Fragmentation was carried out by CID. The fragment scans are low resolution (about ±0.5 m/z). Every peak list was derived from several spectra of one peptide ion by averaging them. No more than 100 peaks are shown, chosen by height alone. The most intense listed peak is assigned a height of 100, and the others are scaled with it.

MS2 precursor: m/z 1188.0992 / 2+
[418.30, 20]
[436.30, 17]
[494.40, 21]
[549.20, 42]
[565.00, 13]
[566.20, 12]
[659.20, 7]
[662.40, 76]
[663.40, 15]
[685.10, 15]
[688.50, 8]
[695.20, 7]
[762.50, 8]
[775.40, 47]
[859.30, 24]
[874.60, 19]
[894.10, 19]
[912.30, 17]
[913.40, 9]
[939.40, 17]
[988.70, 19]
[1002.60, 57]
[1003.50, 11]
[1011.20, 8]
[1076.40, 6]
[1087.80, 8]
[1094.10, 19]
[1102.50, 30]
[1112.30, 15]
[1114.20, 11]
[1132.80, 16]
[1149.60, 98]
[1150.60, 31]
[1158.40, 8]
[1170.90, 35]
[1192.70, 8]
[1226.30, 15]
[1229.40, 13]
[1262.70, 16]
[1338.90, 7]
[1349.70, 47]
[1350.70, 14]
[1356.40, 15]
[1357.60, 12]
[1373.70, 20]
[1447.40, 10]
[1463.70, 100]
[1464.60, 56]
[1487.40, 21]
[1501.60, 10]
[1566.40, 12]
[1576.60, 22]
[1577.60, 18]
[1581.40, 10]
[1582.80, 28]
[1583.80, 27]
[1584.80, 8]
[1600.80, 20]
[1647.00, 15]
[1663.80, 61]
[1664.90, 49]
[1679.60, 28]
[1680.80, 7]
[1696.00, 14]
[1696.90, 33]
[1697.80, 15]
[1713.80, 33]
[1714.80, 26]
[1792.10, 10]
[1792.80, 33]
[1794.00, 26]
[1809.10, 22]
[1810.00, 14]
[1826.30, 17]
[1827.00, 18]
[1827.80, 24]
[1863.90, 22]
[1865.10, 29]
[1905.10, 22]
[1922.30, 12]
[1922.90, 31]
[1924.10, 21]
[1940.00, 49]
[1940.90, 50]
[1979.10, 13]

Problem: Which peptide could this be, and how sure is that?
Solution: NGPQDAESLNSLFQVILLEC[Carbamidomethyl]K
ID confidence: 99%
Other contenders: nothing close

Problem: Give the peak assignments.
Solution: 1463.70 y12 | 1149.60 y9 | 662.40 y5 | 1663.80 y14 | 1002.60 y8 | 1464.60 y12 M+1 | 1940.90 b18 M+1 | 1940.00 b18 | 1664.90 y14 M+1 | 1349.70 y11 | 775.40 y6 | 549.20 y4 | 1792.80 y15 | 1713.80 b16 | 1922.90 b18-NH3 | 1150.60 y9 M+1 | 1102.50 y19++ | 1865.10 y16 M+1 | 1582.80 b15-H2O | 1583.80 b15-H2O M+1 | 1714.80 b16 M+1 | 1794.00 y15 M+1 | 1827.80 b17 M+1 | 1863.90 y16 | 1924.10 b18-NH3 M+1 | 1600.80 b15 | 1373.70 b13 | 874.60 y7 | 1827.00 b17 | 912.30 b9 | 1262.70 y10 | 663.40 y5 M+1 | 1350.70 y11 M+1 | 1979.10 y17 | 1003.50 y8 M+1 | 1501.60 b14 | 913.40 b9 M+1 | 695.20 b7-NH3